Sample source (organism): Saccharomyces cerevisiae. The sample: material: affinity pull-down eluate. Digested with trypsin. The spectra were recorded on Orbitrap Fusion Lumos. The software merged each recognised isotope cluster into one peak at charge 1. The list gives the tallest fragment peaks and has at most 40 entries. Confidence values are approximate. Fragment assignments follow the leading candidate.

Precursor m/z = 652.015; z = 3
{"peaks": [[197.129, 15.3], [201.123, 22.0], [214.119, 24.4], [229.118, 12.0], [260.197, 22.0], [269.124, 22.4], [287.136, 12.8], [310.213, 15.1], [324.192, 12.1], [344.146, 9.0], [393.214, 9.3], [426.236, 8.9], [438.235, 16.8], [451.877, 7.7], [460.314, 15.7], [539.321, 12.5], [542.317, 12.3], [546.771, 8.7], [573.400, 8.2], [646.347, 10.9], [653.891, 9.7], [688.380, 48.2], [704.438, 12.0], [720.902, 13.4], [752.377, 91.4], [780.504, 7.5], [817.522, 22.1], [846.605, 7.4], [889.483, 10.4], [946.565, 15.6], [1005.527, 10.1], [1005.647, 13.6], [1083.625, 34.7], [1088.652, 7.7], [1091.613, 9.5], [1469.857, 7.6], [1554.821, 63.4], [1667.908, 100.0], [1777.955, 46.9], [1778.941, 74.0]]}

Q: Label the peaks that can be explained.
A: [(260.20, "y2"), (460.31, "y4"), (573.40, "y5"), (704.44, "y6"), (817.52, "y7"), (946.57, "y8"), (1083.63, "y9"), (542.32, "y9^2+"), (1554.82, "y13"), (1667.91, "y14"), (287.14, "b3"), (1777.96, "y15-H2O"), (1778.94, "y15-NH3"), (889.48, "y15-H2O^2+"), (269.12, "b3-H2O"), (646.35, "p-NH3^3+"), (201.12, "IS internal"), (229.12, "LD internal"), (344.15, "LDD internal")]

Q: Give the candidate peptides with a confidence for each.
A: GTQLDDLQHELMISIIK
Posterior probability: 0.99

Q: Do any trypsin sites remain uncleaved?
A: No missed sites.